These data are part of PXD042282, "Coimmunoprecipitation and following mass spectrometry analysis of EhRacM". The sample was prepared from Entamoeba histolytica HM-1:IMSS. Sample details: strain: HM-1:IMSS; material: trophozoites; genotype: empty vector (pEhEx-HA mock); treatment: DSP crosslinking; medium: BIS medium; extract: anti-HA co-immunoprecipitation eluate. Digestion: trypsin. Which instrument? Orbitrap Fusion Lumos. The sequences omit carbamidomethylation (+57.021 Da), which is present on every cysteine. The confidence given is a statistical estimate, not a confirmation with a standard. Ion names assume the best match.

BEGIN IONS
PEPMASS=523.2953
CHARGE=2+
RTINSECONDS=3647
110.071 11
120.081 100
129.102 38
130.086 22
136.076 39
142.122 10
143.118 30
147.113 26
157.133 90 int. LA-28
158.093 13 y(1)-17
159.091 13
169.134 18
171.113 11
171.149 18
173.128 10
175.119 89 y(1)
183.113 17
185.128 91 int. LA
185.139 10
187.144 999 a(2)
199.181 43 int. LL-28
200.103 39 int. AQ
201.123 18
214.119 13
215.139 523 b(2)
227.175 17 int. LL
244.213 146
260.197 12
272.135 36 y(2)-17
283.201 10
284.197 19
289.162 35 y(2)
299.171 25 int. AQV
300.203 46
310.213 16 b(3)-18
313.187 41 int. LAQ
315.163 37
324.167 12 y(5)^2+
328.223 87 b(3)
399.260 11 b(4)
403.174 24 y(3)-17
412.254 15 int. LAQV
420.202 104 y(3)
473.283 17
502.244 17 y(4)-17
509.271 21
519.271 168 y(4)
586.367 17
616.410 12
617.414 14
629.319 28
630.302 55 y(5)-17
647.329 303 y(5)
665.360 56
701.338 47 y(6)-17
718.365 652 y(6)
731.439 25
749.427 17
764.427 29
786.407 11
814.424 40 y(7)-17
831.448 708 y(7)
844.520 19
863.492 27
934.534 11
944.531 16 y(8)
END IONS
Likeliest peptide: TLLAQVMNR
P(correct): 0.99
Mods: none | Chemical formula: C44H80N14O13S | Precursor mass error: +1.0 ppm | Cleavages seen: 8 of 8 | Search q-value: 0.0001 | Observed mass: 1044.576 Da